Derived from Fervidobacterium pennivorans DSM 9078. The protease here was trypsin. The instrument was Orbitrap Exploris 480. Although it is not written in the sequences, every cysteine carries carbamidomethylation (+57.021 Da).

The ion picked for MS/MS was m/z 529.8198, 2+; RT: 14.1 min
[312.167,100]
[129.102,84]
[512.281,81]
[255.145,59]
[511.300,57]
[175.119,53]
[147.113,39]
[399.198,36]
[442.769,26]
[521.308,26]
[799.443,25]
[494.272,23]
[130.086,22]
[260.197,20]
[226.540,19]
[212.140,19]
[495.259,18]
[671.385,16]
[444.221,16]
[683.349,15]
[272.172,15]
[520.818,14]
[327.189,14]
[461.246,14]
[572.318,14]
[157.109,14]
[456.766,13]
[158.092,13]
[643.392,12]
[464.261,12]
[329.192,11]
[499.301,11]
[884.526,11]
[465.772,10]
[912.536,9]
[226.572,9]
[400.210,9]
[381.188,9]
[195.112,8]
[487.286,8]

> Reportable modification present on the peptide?
No, none to report.

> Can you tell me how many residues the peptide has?
Residue count: 9.

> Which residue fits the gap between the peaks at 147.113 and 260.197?
gap=113.084; residue=leucine or isoleucine (L/I); residue mass=113.084

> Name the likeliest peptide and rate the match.
RGTEKVQLK (0.99)

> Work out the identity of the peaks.
* 129.102 = y1-H2O
* 130.086 = y1-NH3
* 147.113 = y1
* 260.197 = y2
* 327.189 = b6-H2O++
* 442.769 = y8-H2O++
* 444.221 = b4
* 456.766 = b8++
* 520.818 = precursor-H2O++
* 521.308 = precursor-NH3++
* 572.318 = b5
* 643.392 = a6
* 671.385 = b6
* 799.443 = b7
* 884.526 = y8-H2O
* 912.536 = b8

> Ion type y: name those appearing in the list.
y1 and y2.

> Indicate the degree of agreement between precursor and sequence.
That is an error of +0.6 ppm, since the calculated m/z is 529.8195.